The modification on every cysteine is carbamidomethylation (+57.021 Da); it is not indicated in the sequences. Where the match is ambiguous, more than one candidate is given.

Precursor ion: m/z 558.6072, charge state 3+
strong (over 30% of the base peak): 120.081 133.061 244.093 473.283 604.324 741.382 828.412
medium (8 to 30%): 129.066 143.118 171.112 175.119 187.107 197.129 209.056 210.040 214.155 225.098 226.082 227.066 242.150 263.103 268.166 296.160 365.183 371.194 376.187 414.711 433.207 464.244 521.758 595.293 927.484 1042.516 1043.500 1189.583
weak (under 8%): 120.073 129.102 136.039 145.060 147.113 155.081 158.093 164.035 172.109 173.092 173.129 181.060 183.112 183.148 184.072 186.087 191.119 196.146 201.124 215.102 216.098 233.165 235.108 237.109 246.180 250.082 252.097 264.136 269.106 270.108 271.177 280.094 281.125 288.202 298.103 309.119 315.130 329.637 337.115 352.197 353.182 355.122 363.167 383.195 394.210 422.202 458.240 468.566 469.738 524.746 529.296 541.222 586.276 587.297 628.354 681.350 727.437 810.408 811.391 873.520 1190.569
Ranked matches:
  DQAGLFDVSHMGQIR (prob. 99%)
Elemental formula: C71H112N22O23S
Precursor error: +0.4 ppm
Explained intensity: 65%
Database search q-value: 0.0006
Assignments:
ion	m/z
imm F	120.081
int. AG	129.066
int. GL-CO	143.118
y1-NH3	158.093
int. GL	171.112
y1	175.119
int. GQ	186.087
int. VS	187.107
int. QI-CO	214.155
int. DV	215.102
a2	216.098
int. SH	225.098
b2-H2O	226.082
b2-NH3	227.066
int. FD-CO	235.108
int. QI	242.150
b2	244.093
int. FD	263.103
int. HM	269.106
y2-NH3	271.177
y2	288.202
b3-NH3	298.103
b3	315.130
b4-NH3	355.122
y6++	371.194
int. LFD	376.187
y7++	414.711
int. GLFD	433.207
y8++	464.244
y4	473.283
y9++	521.758
y5-NH3	587.297
y10++	595.293
y5	604.324
y6	741.382
y7-H2O	810.408
y7-NH3	811.391
y7	828.412
y8	927.484
y9	1042.516
y10	1189.583

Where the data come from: The digest was prepared with trypsin. Instrument = Q Exactive; fragmentation = HCD.